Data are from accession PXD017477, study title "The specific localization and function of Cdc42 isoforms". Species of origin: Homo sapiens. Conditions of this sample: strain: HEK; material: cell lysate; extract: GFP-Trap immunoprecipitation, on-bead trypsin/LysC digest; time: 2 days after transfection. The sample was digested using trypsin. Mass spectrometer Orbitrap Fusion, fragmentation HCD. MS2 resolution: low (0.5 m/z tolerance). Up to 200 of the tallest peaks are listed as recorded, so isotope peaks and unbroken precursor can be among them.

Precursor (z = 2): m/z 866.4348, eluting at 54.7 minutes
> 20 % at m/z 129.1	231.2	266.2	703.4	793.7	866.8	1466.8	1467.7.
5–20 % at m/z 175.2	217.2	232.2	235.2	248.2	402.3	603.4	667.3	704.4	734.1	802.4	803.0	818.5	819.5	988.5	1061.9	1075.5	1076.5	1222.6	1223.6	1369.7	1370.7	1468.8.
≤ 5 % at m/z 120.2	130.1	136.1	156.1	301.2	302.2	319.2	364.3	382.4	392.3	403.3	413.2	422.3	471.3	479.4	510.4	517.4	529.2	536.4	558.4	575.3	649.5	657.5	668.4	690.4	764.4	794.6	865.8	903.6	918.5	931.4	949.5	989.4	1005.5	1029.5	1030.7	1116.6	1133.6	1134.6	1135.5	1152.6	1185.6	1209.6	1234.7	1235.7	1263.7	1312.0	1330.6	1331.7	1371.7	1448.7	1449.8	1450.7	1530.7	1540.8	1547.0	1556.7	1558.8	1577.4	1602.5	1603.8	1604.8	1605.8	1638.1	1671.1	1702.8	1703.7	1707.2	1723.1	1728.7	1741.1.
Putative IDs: {"KHPFFSGIDWDNIR": 0.99}
Molecular formula: C81H114N22O21 | Calculated mass: 1730.8529 Da | Intensity explained: 58% | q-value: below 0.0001 | Source protein: Serine/threonine-protein kinase MRCK alpha (CDC42BPA, Q5VT25) | Precursor neutral mass: 1730.855 Da | Stretches of unproven order: N12-I13
Assigned peaks: 1466.8 = y12+; 1467.7 = y12+ isotope; 266.2 = b2+; 793.7 = y13-H2O++; 703.4 = y5+; 734.1 = y12++; 402.3 = y3+; 1222.6 = y10+; 1075.5 = y9+; 1223.6 = y10+ isotope; 1369.7 = y11+; 988.5 = y8+; 1370.7 = y11+ isotope; 802.4 = y13++; 704.4 = y5+ isotope; 248.2 = b2-H2O+; 1076.5 = y9+ isotope; 818.5 = y6+; 175.2 = y1+; 1449.8 = y12-NH3+; 989.4 = y8+ isotope; 1029.5 = b9+; 931.4 = y7+; 510.4 = b4+; 403.3 = y3+ isotope; 657.5 = b5+; 120.2 = F immonium; 517.4 = y4+; 1450.7 = y12-NH3+ isotope